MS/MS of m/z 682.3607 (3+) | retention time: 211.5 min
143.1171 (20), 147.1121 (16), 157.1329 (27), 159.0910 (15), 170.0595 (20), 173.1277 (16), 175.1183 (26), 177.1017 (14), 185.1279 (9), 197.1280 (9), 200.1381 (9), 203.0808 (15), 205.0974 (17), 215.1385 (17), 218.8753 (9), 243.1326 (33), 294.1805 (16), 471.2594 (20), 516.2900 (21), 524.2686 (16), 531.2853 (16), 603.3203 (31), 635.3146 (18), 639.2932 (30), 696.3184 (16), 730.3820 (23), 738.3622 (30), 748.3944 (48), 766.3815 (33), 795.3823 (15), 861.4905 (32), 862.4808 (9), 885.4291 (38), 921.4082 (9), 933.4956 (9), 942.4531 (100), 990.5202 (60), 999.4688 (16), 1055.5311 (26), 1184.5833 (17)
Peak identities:
147.1121: y1
177.1017: GF-CO internal
205.0974: GF internal
215.1385: LE-CO internal
243.1326: LE internal
294.1805: y2
524.2686: y4
635.3146: b5
639.2932: y5
730.3820: b6-H2O
738.3622: y6
748.3944: b6
885.4291: y7
942.4531: y8
990.5202: b8
1055.5311: y9
1184.5833: y10
Ranking: {"[+57.0215]-KAYQSLLELGFVDTEFK": "low", "K[+57.0215]AYQSLLELGFVDTEFK": "very low"}
Same sequence; the site is what is uncertain.
Observed mass: 2044.060 Da

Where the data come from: Enzymatic digestion was performed using trypsin. Fragmentation by HCD; spectra measured on Q Exactive.